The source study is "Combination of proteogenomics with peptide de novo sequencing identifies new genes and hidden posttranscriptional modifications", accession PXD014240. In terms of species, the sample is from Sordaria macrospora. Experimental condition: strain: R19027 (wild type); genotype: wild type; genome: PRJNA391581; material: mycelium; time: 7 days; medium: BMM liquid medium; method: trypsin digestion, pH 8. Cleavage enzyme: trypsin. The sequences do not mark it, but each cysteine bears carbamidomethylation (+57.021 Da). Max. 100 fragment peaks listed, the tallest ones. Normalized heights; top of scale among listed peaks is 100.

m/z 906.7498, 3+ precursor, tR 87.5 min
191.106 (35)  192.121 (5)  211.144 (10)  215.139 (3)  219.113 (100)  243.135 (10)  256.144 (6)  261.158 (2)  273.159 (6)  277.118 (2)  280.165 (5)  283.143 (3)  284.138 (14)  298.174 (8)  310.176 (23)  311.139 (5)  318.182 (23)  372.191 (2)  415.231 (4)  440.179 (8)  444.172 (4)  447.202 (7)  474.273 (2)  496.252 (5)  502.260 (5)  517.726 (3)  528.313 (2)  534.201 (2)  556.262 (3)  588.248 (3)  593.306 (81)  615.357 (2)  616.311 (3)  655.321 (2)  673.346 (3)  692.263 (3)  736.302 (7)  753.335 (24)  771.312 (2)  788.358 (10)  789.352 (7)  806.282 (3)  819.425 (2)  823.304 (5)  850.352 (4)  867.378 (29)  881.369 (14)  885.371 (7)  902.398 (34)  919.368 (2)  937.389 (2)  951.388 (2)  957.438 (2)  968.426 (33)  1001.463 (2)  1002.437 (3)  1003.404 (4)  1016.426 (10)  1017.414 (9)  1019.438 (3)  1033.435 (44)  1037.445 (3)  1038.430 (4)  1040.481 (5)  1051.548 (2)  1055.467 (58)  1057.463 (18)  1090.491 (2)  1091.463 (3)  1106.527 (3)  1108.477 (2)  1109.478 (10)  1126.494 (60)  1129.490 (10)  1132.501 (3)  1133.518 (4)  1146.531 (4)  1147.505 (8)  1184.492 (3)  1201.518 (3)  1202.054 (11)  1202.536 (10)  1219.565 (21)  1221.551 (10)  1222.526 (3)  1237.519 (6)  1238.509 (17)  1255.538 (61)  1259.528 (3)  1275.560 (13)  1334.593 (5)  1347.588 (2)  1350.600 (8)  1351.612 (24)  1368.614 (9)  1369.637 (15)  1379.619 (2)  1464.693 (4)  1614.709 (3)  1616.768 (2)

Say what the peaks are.
310.176 [y2] | 496.252 [y3] | 593.306 [y4] | 753.335 [y5] | 867.378 [y6] | 968.426 [y7] | 1055.467 [y8] | 1126.494 [y9] | 1255.538 [y10] | 1368.614 [y11] | 219.113 [b2] | 318.182 [b3] | 415.231 [b4] | 528.313 [b5] | 615.357 [b6] | 819.425 [b8] | 1219.565 [b12] | 1350.600 [b13] | 736.302 [y5-NH3] | 850.352 [y6-NH3] | 951.388 [y7-NH3] | 1037.445 [y8-H2O] | 1038.430 [y8-NH3] | 1108.477 [y9-H2O] | 1109.478 [y9-NH3] | 1237.519 [y10-H2O] | 1238.509 [y10-NH3] | 1351.612 [y11-NH3] | 1202.536 [b12-NH3] | 211.144 [internal PI] | 215.139 [internal LE-CO] | 243.135 [internal LE] | 256.144 [internal PW-CO] | 280.165 [internal PIS-H2O] | 284.138 [internal PW] | 298.174 [internal PIS] | 444.172 [internal CPW] | 447.202 [internal PWY]

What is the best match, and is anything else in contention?
* AFVPISGFNGDNMLEASTNCPWYK 99%

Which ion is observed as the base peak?
The m/z 219.113 peak is b2, meaning the first 2 residues (AF), charge 1+.

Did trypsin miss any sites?
Zero missed sites.

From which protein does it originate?
Elongation factor 1-alpha (TEF, Q09069), residues 188 to 211.

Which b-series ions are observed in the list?
b2, b3, b4, b5, b6, b8, b12 and b13.